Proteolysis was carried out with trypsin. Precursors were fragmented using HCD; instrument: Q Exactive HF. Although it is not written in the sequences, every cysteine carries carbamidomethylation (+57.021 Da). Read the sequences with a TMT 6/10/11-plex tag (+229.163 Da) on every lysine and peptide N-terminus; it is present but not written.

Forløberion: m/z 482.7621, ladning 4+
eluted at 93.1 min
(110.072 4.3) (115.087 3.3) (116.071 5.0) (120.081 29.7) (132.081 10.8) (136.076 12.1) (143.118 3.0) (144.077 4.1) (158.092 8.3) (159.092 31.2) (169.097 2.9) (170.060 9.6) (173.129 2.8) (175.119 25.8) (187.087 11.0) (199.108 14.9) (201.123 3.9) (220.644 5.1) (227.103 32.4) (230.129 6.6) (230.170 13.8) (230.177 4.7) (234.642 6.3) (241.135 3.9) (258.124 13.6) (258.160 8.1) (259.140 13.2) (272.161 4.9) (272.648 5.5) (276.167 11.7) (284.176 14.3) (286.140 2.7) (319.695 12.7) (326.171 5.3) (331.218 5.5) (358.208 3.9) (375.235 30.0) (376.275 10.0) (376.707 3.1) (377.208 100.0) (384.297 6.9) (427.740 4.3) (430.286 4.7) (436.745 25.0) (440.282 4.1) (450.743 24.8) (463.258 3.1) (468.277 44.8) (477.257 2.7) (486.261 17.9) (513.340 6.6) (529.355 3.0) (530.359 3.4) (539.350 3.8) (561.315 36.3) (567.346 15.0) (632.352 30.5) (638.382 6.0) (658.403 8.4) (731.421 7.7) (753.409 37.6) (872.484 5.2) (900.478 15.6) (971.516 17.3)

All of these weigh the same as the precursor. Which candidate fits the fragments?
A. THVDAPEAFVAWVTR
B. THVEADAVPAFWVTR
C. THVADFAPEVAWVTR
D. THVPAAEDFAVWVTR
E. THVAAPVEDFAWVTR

C, that is, THVADFAPEVAWVTR. Matches among the b and y ions: 13 for A, 10 for B, 19 for C, 10 for D and 12 for E.

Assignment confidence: very high
Ions assigned: {"y_1": 175.119, "y_2": 276.167, "y_3": 375.235, "y_4": 561.315, "y_5": 632.352, "y_6": 731.421, "b_1": 331.218, "b_2": 468.277, "b_2++": 234.642, "b_3": 567.346, "b_3++": 284.176, "b_4": 638.382, "b_4++": 319.695, "b_5": 753.409, "b_5++": 377.208, "b_6": 900.478, "b_6++": 450.743, "b_7": 971.516, "b_7++": 486.261, "y_1-NH3": 158.092, "y_2-NH3": 259.140, "y_3-NH3": 358.208, "y_4-NH3++": 272.648, "b_7-H2O++": 477.257, "a_2": 440.282, "a_3": 539.350, "a_6": 872.484, "int AP": 169.097, "int VT-CO": 173.129, "int PE-CO": 199.108, "int VT": 201.123, "int PE": 227.103, "int AW-CO": 230.129, "int AW": 258.124, "int VAD": 286.140, "int PEV": 326.171, "imm. H": 110.072, "imm. F": 120.081, "imm. W": 159.092, "whole tag": 230.170}